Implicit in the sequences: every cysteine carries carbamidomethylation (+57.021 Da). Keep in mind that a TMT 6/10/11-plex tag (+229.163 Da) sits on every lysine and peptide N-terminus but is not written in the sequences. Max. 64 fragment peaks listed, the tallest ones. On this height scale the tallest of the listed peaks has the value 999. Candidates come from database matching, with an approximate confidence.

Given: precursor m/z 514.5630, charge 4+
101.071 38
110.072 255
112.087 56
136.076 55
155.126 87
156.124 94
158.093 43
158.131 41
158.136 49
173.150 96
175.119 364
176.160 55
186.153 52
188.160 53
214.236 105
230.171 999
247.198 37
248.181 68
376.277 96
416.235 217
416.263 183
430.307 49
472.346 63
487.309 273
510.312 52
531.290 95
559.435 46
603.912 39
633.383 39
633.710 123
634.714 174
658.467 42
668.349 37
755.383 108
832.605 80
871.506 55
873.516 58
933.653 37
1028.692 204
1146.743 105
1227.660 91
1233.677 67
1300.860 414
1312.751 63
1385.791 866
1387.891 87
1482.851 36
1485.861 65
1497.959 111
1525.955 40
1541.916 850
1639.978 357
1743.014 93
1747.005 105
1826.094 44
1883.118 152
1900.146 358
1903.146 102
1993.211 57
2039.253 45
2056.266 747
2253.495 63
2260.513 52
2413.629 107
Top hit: KAKLGDSHDLQR [near certain, 99%]
Mods: only the fixed ones
Chemical formula: C81[13C]12H158N23[15N]3O25
Calculated monoisotopic mass: 2054.2205 Da
Precursor mass error: +1.2 ppm
Explained intensity: 33%
Backbone bonds with an ion: 6 of 11
Source protein: Spectrin alpha chain, non-erythrocytic 1 (SPTAN1, Q13813)
Order taken from the database: K1-A2, K3-D6, L10-Q11
Peak labels:
101.071 38 imm(Q)
110.072 255 imm(H)
112.087 56 imm(R-NH3)
136.076 55 n/a
155.126 87 n/a
156.124 94 n/a
158.093 43 y1-NH3+
158.131 41 n/a
158.136 49 n/a
173.150 96 n/a
175.119 364 y1+
176.160 55 n/a
186.153 52 n/a
188.160 53 n/a
214.236 105 n/a
230.171 999 intact tag
247.198 37 n/a
248.181 68 n/a
376.277 96 n/a
416.235 217 n/a
416.263 183 y3+
430.307 49 n/a
472.346 63 n/a
487.309 273 n/a
510.312 52 p-NH3++++
531.290 95 y4+
559.435 46 a1+
603.912 39 n/a
633.383 39 n/a
633.710 123 n/a
634.714 174 n/a
658.467 42 b2+
668.349 37 y5+
755.383 108 y6+
832.605 80 n/a
871.506 55 n/a
873.516 58 n/a
933.653 37 n/a
1028.692 204 n/a
1146.743 105 n/a
1227.660 91 n/a
1233.677 67 n/a
1300.860 414 b6+
1312.751 63 n/a
1385.791 866 n/a
1387.891 87 b7+
1482.851 36 n/a
1485.861 65 n/a
1497.959 111 n/a
1525.955 40 n/a
1541.916 850 n/a
1639.978 357 b9+
1743.014 93 n/a
1747.005 105 n/a
1826.094 44 n/a
1883.118 152 n/a
1900.146 358 n/a
1903.146 102 n/a
1993.211 57 n/a
2039.253 45 n/a
2056.266 747 n/a
2253.495 63 n/a
2260.513 52 n/a
2413.629 107 n/a

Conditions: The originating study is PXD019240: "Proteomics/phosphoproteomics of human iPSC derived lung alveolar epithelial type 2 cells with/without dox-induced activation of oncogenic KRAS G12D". Species sampled: Homo sapiens. The proteins underwent trypsin digestion. Recorded on Q Exactive HF-X. Fragments with a clear isotope pattern were recalculated as singly charged ions.